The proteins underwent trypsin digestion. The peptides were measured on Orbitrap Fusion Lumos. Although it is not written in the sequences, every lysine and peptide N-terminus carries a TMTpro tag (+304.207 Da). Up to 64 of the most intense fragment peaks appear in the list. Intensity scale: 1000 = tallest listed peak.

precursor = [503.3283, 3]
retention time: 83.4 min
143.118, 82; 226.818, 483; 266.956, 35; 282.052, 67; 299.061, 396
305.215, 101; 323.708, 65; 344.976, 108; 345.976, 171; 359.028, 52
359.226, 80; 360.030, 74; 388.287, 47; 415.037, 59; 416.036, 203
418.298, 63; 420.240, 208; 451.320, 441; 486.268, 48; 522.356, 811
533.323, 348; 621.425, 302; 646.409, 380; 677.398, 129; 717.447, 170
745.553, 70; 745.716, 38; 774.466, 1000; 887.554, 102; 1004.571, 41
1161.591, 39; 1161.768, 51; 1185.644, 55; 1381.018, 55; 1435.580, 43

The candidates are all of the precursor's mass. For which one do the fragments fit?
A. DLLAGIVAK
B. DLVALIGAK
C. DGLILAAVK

Answer: A (DLLAGIVAK).

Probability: 99%
Matched peaks: y1 = 451.320 | y2 = 522.356 | y3 = 621.425 | b1 = 420.240 | b2 = 533.323 | b3 = 646.409 | b4 = 717.447 | b5 = 774.466 | b6 = 887.554 | intact tag = 305.215